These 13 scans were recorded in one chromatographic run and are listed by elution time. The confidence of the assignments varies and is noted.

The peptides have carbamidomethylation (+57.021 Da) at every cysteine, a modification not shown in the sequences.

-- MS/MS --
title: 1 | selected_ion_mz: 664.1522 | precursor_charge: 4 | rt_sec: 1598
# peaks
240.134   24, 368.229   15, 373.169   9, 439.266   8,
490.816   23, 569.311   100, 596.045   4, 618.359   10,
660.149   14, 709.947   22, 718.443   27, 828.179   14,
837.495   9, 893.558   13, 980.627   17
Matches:
1. TAAEKPAAKPAAKPAAAKPAAAKKPAVK | 0.60
Observed mass: 2652.580 Da
Fragment matches: internal PAA = 240.134 | internal KPAA = 368.229 | b4 = 373.169 | internal PAAAK = 439.266 | y10++ = 490.816 | y19+++ = 596.045 | b13++ = 618.359 | y15++ = 709.947 | y23+++ = 718.443 | b18++ = 837.495 | y19++ = 893.558 | y10 = 980.627

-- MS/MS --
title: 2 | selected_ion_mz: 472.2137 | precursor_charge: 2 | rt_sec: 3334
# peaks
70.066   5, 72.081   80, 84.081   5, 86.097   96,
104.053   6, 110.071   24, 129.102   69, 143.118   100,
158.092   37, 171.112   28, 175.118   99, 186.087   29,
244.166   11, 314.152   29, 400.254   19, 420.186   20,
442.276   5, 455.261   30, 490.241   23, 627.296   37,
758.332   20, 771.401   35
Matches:
1. NAMHWER | 0.98
Monoisotopic mass: 942.4130 Da | Matched intensity: 38% | Cleavages seen: 4 of 6 | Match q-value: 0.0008 | Source protein: Histidine-specific outer membrane porin D (opdC, Q88PP9) | Observed mass: 942.413 Da
Fragment matches: Imm-M = 104.053 | Imm-H = 110.071 | a2 = 158.092 | y1 = 175.118 | b2 = 186.087 | y4++ = 314.152 | y3 = 490.241 | y4 = 627.296 | y5 = 758.332

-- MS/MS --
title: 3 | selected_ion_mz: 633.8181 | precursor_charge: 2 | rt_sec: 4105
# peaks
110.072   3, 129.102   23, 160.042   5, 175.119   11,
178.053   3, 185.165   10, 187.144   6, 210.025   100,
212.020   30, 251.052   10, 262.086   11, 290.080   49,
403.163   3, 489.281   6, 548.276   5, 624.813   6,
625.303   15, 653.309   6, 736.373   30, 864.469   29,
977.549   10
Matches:
1. CEIKNVNSFR | 0.90
Monoisotopic mass: 1265.6187 Da | Matched intensity: 46% | Cleavages seen: 4 of 9 | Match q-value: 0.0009 | Source protein: Aspartyl/glutamyl-tRNA(Asn/Gln) amidotransferase subunit B (gatB, Q88PC0) | Observed mass: 1265.622 Da
Fragment matches: y1 = 175.119 | a2 = 262.086 | b2 = 290.080 | b3 = 403.163 | y8++ = 489.281 | precursor-H2O++ = 624.813 | precursor-NH3++ = 625.303 | y6 = 736.373 | y7 = 864.469 | y8 = 977.549

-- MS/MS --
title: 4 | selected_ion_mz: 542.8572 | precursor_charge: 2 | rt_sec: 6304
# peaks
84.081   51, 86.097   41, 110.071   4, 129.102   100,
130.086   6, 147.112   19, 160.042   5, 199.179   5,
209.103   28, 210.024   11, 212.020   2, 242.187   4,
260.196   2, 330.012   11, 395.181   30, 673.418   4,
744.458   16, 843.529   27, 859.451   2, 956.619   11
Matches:
1. KLVASVAGVLK | 0.99
Monoisotopic mass: 1083.7016 Da | Matched intensity: 74% | Cleavages seen: 6 of 10 | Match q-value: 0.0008 | Source protein: Probable cytosol aminopeptidase (pepA, Q88P73) | Observed mass: 1083.700 Da
Fragment matches: Imm-K-NH3 = 84.081 | Imm-L/I = 86.097 | y1-H2O = 129.102 | y1-NH3 = 130.086 | y1 = 147.112 | b2 = 242.187 | y2 = 260.196 | y7 = 673.418 | y8 = 744.458 | y9 = 843.529 | y10 = 956.619

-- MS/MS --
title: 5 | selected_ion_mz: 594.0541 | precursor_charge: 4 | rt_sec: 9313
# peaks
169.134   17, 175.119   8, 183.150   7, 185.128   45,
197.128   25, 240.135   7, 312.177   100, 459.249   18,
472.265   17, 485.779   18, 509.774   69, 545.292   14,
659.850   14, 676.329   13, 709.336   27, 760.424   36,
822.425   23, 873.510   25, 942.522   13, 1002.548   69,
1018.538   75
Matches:
1. AAPLLACAASESAAAPVLNPADHR | 0.85
Monoisotopic mass: 2372.1907 Da | Matched intensity: 66% | Cleavages seen: 8 of 23 | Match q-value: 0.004 | Source protein: Bifunctional protein PutA (putA, Q88D80) | Observed mass: 2372.187 Da
Fragment matches: internal PV-CO = 169.134 | y1 = 175.119 | internal LA = 185.128 | internal PV = 197.128 | b3 = 240.135 | y2 = 312.177 | y9++ = 509.774 | y10++ = 545.292 | y13++ = 659.850 | y6 = 709.336 | y7 = 822.425 | y9 = 1018.538

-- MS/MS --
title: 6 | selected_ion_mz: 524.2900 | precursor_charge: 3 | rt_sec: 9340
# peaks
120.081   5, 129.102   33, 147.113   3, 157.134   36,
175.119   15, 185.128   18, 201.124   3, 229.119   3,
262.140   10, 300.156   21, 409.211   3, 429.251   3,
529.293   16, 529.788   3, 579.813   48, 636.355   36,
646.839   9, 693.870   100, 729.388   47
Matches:
1. LADLTAEIEANVRR | 0.99
Monoisotopic mass: 1569.8475 Da | Matched intensity: 84% | Cleavages seen: 7 of 13 | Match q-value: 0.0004 | Source protein: Probable nicotinate-nucleotide pyrophosphorylase [carboxylating] (nadC, Q88PR1) | Observed mass: 1569.848 Da
Fragment matches: a2 = 157.134 | y1 = 175.119 | b2 = 185.128 | internal DL-CO = 201.124 | internal DL = 229.119 | b3 = 300.156 | y7++ = 429.251 | y9++ = 529.293 | y10++ = 579.813 | y11++ = 636.355 | y12++ = 693.870 | y13++ = 729.388

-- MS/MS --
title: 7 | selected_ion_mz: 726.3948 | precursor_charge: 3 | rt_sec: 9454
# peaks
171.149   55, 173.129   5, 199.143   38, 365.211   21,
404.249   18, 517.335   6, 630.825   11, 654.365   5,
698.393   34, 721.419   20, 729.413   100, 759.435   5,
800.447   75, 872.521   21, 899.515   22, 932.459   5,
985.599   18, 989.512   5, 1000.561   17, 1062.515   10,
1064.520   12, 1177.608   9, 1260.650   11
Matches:
1. VVAWNHVGGSGLTVAPDISAVK | 0.90
Monoisotopic mass: 2176.1641 Da | Matched intensity: 75% | Cleavages seen: 8 of 21 | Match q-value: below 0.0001 | Source protein: Sulfonate ABC transporter, periplasmic sulfonate-binding protein (PP_3636, Q88GT2) | Observed mass: 2176.163 Da
Fragment matches: a2 = 171.149 | b2 = 199.143 | y7++ = 365.211 | y4 = 404.249 | y5 = 517.335 | b13-H2O++ = 630.825 | y7 = 729.413 | y8 = 800.447 | y9 = 899.515 | y10 = 1000.561 | b11 = 1064.520 | b12 = 1177.608 | b13-H2O = 1260.650

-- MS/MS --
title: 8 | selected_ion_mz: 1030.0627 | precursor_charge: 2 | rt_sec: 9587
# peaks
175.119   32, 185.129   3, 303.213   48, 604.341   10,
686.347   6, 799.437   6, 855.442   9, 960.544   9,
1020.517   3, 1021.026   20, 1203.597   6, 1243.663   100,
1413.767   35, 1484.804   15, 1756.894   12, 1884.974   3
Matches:
1. ALLNYAGLPADLKDSVDKR | 0.90
Monoisotopic mass: 2058.1110 Da | Matched intensity: 87% | Cleavages seen: 8 of 18 | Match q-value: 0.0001 | Source protein: Phosphoenolpyruvate synthase (ppsA, Q88L53) | Observed mass: 2058.111 Da
Fragment matches: y1 = 175.119 | b2 = 185.129 | y2 = 303.213 | y5 = 604.341 | b7-NH3 = 686.347 | b8-NH3 = 799.437 | y8 = 960.544 | y11 = 1243.663 | y13 = 1413.767 | y14 = 1484.804 | b17 = 1756.894

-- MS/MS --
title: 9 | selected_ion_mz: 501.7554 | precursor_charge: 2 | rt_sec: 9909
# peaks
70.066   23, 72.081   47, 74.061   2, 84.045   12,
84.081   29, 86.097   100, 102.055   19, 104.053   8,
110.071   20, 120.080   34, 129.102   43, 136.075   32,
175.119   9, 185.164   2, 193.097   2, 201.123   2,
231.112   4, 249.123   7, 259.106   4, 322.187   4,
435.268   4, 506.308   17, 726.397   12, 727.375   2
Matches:
1. EFGYAIFR | 0.99
Monoisotopic mass: 1001.4971 Da | Matched intensity: 58% | Cleavages seen: 5 of 7 | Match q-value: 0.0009 | Source protein: Mechanosensitive ion channel protein (PP_1728, Q88M46) | Observed mass: 1001.496 Da
Fragment matches: Imm-E-H2O = 84.045 | Imm-L/I = 86.097 | a1 = 102.055 | Imm-F = 120.080 | Imm-Y = 136.075 | y1 = 175.119 | a2 = 249.123 | b2-H2O = 259.106 | y2 = 322.187 | y3 = 435.268 | y4 = 506.308 | y6 = 726.397

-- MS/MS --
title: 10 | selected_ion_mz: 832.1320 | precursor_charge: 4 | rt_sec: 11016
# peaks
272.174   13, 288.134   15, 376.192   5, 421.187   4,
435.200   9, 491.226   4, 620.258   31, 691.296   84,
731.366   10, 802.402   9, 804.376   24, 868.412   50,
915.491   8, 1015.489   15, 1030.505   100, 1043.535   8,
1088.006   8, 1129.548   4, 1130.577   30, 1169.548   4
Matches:
1. NWQCGTLQYDPNLPERLDASYIAEDNSR | 0.90
Monoisotopic mass: 3324.5106 Da | Matched intensity: 71% | Cleavages seen: 9 of 27 | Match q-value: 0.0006 | Source protein: Threonine--tRNA ligase (thrS, Q88K27) | Observed mass: 3324.499 Da
Fragment matches: y3 = 376.192 | y4 = 491.226 | y5 = 620.258 | y6 = 691.296 | y7 = 804.376 | y15++ = 868.412 | y18++ = 1030.505 | y19++ = 1088.006 | y20++ = 1169.548

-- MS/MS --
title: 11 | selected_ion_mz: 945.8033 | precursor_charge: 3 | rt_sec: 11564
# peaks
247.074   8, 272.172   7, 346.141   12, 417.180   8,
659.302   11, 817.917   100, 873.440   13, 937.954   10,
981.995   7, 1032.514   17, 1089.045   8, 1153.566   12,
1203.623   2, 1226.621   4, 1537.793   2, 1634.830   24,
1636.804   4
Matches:
1. MDVALEITAQEPPDVFNHNLETVPR | 0.90
Monoisotopic mass: 2834.3909 Da | Matched intensity: 98% | Cleavages seen: 11 of 24 | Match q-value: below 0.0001 | Source protein: Lipoyl synthase (lipA, Q88DM5) | Observed mass: 2834.388 Da
Fragment matches: b2 = 247.074 | y2 = 272.172 | b3 = 346.141 | b4 = 417.180 | b6 = 659.302 | y14++ = 817.917 | b8 = 873.440 | y16-NH3++ = 937.954 | y17++ = 981.995 | y18++ = 1032.514 | y19++ = 1089.045 | y20++ = 1153.566 | y10 = 1226.621 | y13 = 1537.793 | y14 = 1634.830

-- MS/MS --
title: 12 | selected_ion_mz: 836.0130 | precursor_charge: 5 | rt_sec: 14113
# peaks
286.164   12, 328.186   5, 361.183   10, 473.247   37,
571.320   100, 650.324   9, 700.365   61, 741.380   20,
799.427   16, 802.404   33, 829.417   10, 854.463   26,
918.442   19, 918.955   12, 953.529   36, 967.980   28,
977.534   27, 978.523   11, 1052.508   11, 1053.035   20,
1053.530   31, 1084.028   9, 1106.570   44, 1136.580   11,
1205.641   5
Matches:
1. LVDVAQDLVVTEIDCGTDQGLVMTPHIEGGDVVEPLGER | 0.90
Monoisotopic mass: 4175.0402 Da | Matched intensity: 69% | Cleavages seen: 12 of 38 | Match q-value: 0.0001 | Source protein: DNA-directed RNA polymerase subunit beta' (rpoC, Q88QP1) | Observed mass: 4175.029 Da
Fragment matches: y5++ = 286.164 | b3 = 328.186 | y3 = 361.183 | y5 = 571.320 | y6 = 700.365 | b7 = 741.380 | y7 = 799.427 | y15++ = 802.404 | b8 = 854.463 | y17++ = 918.442 | b9 = 953.529 | y18++ = 967.980 | y20++ = 1053.035 | y10-NH3 = 1053.530

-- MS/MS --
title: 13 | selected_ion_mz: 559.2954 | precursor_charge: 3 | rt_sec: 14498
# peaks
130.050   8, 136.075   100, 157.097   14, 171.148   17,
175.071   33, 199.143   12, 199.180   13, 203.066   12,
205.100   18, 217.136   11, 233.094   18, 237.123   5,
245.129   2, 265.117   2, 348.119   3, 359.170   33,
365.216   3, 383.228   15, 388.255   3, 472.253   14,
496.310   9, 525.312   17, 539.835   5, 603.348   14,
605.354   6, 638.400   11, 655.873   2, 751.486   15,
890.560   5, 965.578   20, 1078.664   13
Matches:
1. DSYTMLDVLLHLQK | 0.99
Monoisotopic mass: 1674.8651 Da | Matched intensity: 63% | Cleavages seen: 9 of 13 | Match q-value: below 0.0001 | Source protein: tRNA-cytidine(32) 2-sulfurtransferase (ttcA, Q88MD2) | Observed mass: 1674.864 Da
Fragment matches: Imm-Y = 136.075 | a2 = 175.071 | b2 = 203.066 | internal TM-CO = 205.100 | internal TM = 233.094 | internal YT-CO = 237.123 | internal YT = 265.117 | b3-H2O = 348.119 | y3 = 388.255 | y4 = 525.312 | y9++ = 539.835 | y10++ = 605.354 | y5 = 638.400 | y11++ = 655.873 | y6 = 751.486 | y8 = 965.578 | y9 = 1078.664

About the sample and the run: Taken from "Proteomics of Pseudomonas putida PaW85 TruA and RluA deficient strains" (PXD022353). Organism: Pseudomonas putida KT2440. Sample conditions: strain: PaW85 (KT2440 isogenic); material: whole cells; genotype: wild type; medium: M9 glucose + casamino acids; time: mid-log phase. Digestion of the proteins employed trypsin. Spectra from LTQ Orbitrap XL.